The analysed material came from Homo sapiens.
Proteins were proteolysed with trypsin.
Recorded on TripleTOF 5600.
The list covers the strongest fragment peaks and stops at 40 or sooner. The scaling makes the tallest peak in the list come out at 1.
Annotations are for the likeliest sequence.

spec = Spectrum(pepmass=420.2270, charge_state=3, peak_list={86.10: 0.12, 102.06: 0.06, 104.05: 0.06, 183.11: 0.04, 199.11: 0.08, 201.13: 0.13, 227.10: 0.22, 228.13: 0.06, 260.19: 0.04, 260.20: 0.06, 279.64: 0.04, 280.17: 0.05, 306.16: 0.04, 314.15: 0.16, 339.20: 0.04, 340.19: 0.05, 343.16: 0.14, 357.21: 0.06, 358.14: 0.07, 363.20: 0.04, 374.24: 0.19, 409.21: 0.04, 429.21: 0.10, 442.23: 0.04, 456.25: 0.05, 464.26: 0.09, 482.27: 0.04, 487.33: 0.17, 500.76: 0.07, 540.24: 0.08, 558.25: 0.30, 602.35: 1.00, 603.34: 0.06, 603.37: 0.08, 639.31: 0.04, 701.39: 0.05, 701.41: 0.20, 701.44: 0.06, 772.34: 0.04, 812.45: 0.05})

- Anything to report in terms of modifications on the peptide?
  No.

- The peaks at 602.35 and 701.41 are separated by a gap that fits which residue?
  Gap of 99.06 observed, consistent with residue mass 99.07 for valine (V).

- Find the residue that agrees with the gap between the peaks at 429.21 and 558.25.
  Here the gap is 129.04, a match for glutamate (E) with its residue mass of 129.04.

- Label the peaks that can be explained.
  260.19: y2 +LK, 374.24: y3 +N, 487.33: y4 +L, 602.35: y5 +D, 701.41: y6 +V, 464.26: y8^2 +PE, 201.13: b2 +IS, 429.21: b4 +MP, 558.25: b5 +E, 772.34: b7 +VD, 357.21: y3-NH3, 812.45: y7-H2O, 183.11: b2-H2O, 314.15: b3-H2O, 540.24: b5-H2O, 639.31: b6-H2O, 227.10: internal-PE, 228.13: internal-LN, 358.14: internal-MPE, 442.23: internal-VDLN, 86.10: Imm-L/I, 104.05: Imm-M

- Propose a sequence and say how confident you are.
  1. ISMPEVDLNLK 0.99

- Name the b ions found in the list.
  b2, b4, b5 and b7.

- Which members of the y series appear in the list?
  y2, y3, y4, y5, y6 and y8.

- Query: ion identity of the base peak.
  mz=602.35; ion=y5; description=the last 5 residues (DLNLK), charge 1+

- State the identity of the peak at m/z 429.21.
  The peak at m/z 429.21 is the ion b4, which here means the first 4 residues (ISMP), charge 1+.